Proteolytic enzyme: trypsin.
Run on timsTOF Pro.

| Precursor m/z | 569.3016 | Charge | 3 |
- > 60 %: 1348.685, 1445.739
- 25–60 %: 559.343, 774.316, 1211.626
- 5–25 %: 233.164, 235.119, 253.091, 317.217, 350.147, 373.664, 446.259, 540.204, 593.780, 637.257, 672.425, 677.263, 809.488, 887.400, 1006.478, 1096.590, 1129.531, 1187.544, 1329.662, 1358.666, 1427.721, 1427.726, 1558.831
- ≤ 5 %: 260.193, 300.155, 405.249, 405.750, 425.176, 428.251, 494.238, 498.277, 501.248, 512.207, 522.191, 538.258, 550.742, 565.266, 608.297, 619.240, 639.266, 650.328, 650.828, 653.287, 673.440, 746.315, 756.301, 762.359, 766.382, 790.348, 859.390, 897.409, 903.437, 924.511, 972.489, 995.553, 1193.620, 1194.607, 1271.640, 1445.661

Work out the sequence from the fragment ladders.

At charge 3+, a precursor m/z of 569.3016 gives a neutral mass of 1704.883 Da.

y series, C-terminal end first, starting from the mass of water plus a proton (19.018):
y2 260.193: +241.175 = a gap (could be K + L/I, in either order)
y3 317.217: +57.024 = G
y4 446.259: +129.042 = E
y5 559.343: +113.084 = L/I
y6 672.425: +113.082 = L/I
y7 809.488: +137.063 = H
y8 924.511: +115.023 = D
y9 995.553: +71.042 = A
y10 1096.590: +101.037 = T
y11 1211.626: +115.036 = D
y12 1348.685: +137.059 = H
y13 1445.739: +97.054 = P
y14 1558.831: +113.092 = L/I
From the end of the y ladder to the whole peptide (MH+): 147.06 = F

The steps fix FLPHDTADHLLEG[gap 241.175], where a mass stands for residues that they leave open. I and L are not distinguished.

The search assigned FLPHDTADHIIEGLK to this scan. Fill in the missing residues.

LK accounts for the 241.175 gap (calc. 241.179).
Calculated mass 1704.884 Da; observed 1704.883 Da.

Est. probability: 0.99
Fragment assignments:
  260.193 y2
  317.217 y3
  446.259 y4
  559.343 y5
  672.425 y6
  809.488 y7
  405.249 y7++
  924.511 y8
  995.553 y9
  498.277 y9++
  1096.590 y10
  1211.626 y11
  1348.685 y12
  1445.739 y13
  1558.831 y14
  897.409 b8
  428.251 y4-H2O
  1193.620 y11-H2O
  1194.607 y11-NH3
  1427.726 y13-H2O
  1129.531 b10-H2O
  565.266 b10-H2O++
  233.164 a2
  235.119 int(PH)
  253.091 int(HD)
  300.155 int(IEG)
  350.147 int(PHD)
  425.176 int(HDTA)
  637.257 int(PHDTAD)
  405.750 y7++ 13C